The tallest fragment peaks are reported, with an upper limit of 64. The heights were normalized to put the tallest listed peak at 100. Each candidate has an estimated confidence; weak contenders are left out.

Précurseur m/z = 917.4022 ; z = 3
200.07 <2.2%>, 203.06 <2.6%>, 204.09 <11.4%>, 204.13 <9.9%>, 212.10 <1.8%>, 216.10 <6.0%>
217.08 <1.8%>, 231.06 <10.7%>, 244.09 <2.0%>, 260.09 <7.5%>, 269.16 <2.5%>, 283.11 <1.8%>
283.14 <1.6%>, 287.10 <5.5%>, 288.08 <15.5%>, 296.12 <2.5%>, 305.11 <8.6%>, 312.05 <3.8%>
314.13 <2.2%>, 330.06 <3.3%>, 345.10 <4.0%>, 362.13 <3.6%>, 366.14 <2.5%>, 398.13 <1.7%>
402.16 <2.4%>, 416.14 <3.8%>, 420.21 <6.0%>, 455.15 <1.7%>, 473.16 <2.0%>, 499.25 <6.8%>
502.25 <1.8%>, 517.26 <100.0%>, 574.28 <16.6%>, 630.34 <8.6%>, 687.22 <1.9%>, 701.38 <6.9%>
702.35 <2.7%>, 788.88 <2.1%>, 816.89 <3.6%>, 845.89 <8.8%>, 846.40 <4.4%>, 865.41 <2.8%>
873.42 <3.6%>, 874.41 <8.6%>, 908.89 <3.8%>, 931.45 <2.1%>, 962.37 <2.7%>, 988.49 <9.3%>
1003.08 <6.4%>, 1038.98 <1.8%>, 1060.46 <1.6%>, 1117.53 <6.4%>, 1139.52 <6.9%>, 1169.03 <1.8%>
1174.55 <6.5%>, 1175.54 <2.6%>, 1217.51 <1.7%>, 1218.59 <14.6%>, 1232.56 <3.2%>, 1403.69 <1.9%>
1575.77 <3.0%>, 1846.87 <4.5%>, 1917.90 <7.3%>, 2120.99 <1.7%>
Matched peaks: 203.06 is a2; 204.13 is y2; 216.10 is QS internal; 217.08 is SE internal; 231.06 is b2; 260.09 is a3; 288.08 is b3; 296.12 is PSE-H2O internal; 314.13 is PSE internal; 345.10 is DGD(+57.02) internal; 398.13 is b4-H2O; 402.16 is DSQA internal; 416.14 is b4; 420.21 is y4; 499.25 is y5-H2O; 517.26 is y5; 630.34 is y6; 687.22 is b7-H2O; 701.38 is y7; 702.35 is y14++; 816.89 is y16++; 865.41 is y17-H2O++; 874.41 is y17++; 988.49 is y10; 1117.53 is y11; 1218.59 is y12; 1403.69 is y14; 1575.77 is y15; 1846.87 is y18; 1917.90 is y19
Match: DDGQSDSQAVDGD(+57.02)GKTEASEALPSEGK (45%) or DDGQSDSQAVDGDGK(+57.02)TEASEALPSEGK (15%) or DDGQSDSQAVD(+57.02)GDGKTEASEALPSEGK (5%) or another sequence or form (35%)
Too few site-determining ions to place the modification firmly.
Neutral mass: 2749.185 Da

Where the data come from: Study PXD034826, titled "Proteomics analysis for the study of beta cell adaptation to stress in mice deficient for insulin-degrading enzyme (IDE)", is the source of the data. The sample under study is from Mus musculus. Recorded for this sample: strain: NOD; material: pancreatic islets. The peptides result from digestion with trypsin. The instrument in this experiment was timsTOF. Multiply charged fragments may be listed at their singly charged m/z, since the data were charge-deconvoluted.